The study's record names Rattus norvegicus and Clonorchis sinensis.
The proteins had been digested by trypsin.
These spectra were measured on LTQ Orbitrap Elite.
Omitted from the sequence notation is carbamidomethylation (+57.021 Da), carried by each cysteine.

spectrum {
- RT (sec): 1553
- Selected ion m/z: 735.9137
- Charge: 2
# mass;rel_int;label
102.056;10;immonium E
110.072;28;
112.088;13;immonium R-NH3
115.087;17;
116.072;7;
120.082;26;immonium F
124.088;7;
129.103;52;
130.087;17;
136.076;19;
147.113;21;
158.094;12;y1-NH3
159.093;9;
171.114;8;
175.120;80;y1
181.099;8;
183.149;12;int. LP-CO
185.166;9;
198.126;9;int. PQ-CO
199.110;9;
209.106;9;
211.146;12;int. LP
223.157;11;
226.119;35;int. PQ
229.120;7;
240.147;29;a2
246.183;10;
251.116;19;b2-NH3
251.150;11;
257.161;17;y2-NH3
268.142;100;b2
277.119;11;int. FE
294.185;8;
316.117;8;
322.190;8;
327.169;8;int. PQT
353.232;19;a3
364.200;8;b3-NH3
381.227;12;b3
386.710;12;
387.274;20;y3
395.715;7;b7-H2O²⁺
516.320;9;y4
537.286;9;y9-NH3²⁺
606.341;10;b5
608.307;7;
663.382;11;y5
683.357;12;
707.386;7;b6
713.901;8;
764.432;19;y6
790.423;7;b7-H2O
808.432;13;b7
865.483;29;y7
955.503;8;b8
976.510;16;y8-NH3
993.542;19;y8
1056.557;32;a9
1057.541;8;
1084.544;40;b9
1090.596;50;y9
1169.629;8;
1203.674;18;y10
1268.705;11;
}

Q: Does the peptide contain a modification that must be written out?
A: Reportable modification: yes; cyclisation to pyroglutamate on the N-terminus.

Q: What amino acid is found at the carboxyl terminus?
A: That is arginine (R).

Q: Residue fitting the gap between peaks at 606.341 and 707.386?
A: Peak-to-peak difference 101.045; matches threonine (T), residue mass 101.048.

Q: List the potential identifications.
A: [Gln->pyro-Glu]-QRLPQTTFEIVR (99%)

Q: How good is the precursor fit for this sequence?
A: With a calculated m/z of 735.9068, the error comes to +9.4 ppm.

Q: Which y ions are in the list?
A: y1, y3, y4, y5, y6, y7, y8, y9 and y10.